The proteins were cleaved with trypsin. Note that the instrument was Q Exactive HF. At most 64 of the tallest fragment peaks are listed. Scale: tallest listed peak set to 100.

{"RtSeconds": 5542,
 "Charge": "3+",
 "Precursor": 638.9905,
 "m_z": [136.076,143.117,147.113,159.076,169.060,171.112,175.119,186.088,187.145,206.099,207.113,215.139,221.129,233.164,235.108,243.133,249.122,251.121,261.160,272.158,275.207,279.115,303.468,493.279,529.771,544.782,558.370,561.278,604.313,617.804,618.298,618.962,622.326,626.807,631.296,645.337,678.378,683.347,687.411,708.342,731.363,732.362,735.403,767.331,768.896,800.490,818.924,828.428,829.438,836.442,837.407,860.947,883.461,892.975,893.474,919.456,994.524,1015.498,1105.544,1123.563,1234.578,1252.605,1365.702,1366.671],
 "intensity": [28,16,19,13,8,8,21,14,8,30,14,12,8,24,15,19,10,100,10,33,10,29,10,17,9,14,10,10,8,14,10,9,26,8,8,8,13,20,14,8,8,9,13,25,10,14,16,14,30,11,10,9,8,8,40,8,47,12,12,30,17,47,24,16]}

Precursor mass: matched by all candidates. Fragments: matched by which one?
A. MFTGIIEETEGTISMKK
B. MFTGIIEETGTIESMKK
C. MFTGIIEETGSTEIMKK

Final answer: B, MFTGIIEETGTIESMKK. Matching the b and y ions to the spectrum gives 12 for A, 14 for B and 12 for C.

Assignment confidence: 99%
What each peak is:
int. GI-28: 143.117
y1: 147.113
int. TG: 159.076
int. GI: 171.112
int. TI-28: 187.145
int. TI: 215.139
int. FT-28: 221.129
int. IE: 243.133
int. FT: 249.122
a2: 251.121
int. TGI: 272.158
y2: 275.207
b2: 279.115
y4: 493.279
y5-18: 604.313
y11-18^2: 617.804
y11-17^2: 618.298
y5: 622.326
y11^2: 626.807
b6-18: 645.337
y12^2: 683.347
y6: 735.403
y15^2: 818.924
y16-18^2: 883.461
y8: 893.474
y9: 994.524
y10-18: 1105.544
y10: 1123.563
y11: 1252.605
y12: 1365.702